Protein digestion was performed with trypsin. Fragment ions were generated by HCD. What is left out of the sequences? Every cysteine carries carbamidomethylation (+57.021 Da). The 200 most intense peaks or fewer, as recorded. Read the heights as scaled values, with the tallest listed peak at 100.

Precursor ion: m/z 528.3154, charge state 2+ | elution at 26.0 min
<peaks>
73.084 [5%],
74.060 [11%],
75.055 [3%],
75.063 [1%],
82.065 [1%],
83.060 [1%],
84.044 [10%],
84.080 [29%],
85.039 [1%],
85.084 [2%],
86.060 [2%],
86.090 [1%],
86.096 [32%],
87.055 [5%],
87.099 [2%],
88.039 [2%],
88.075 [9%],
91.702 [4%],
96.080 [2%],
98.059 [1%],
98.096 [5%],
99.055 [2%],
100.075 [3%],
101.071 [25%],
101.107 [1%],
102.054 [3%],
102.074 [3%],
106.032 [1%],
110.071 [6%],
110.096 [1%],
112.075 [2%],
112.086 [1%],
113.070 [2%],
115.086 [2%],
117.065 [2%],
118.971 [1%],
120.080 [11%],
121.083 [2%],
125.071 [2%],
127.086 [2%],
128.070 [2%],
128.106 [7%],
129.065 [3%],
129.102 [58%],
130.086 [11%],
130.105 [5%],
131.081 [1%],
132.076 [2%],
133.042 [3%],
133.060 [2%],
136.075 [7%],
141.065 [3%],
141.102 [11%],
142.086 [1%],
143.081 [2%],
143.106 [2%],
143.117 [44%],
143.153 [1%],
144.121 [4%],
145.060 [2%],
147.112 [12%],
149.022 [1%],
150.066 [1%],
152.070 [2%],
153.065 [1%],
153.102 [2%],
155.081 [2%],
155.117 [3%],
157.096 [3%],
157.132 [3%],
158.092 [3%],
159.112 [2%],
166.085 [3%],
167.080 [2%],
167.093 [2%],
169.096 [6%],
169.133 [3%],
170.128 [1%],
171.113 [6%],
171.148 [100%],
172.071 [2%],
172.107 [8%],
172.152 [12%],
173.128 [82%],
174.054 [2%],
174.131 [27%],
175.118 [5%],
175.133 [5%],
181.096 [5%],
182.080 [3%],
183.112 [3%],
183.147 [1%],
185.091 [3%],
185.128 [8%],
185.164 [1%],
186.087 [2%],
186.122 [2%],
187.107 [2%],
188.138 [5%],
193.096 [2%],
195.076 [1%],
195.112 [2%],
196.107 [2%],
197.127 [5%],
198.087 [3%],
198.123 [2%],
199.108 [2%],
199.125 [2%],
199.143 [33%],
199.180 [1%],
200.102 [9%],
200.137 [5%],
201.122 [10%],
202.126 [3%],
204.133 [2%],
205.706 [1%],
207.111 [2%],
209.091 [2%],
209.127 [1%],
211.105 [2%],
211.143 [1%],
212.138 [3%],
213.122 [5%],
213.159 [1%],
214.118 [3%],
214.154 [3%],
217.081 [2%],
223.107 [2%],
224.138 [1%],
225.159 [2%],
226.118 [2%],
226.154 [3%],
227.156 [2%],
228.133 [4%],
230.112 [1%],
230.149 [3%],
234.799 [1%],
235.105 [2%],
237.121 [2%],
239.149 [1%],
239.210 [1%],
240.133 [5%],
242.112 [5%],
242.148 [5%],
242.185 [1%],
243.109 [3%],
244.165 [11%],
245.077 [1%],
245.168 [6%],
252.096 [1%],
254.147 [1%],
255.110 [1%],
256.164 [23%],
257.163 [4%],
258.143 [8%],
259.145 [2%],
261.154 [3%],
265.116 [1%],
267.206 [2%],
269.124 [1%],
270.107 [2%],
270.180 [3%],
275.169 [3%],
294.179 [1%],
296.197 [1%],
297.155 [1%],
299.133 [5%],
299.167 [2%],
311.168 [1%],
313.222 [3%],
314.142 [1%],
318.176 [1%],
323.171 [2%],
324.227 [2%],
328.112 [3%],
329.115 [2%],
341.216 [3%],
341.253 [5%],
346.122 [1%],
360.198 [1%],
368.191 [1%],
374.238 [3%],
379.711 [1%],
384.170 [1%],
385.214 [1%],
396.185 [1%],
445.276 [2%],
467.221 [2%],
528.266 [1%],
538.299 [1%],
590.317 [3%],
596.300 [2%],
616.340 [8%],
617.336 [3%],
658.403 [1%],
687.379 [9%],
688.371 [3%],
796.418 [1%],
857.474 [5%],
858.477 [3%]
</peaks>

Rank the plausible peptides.
VVGLAGNAVQK (confident)

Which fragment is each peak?
Imm-Q-NH3	84.044
Imm-K-NH3	84.080
Imm-K-NH3 13C	85.084
Imm-L/I	86.096
Imm-N	87.055
Imm-L/I 13C	87.099
Imm-Q	101.071
Imm-K	101.107
Imm-Q 13C	102.074
y1-H2O+	129.102
y1-NH3+	130.086
y1-H2O+ 13C	130.105
y1+	147.112
a2+	171.148
a2+ 13C	172.152
b2+	199.143
internal-GLA	242.148
internal-AGN	243.109
b3+	256.164
y2-NH3+	258.143
y2-NH3+ 13C	259.145
internal-VGL	270.180
y2+	275.169
internal-AGNA	314.142
internal-VGLA	341.216
y3+	374.238
y4+	445.276
y6+	616.340
y7+	687.379
y9+	857.474
y9+ 13C	858.477

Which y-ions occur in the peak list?
y1, y2, y3, y4, y6, y7 and y9.

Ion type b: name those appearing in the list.
b2 and b3.

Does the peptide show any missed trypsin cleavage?
None present.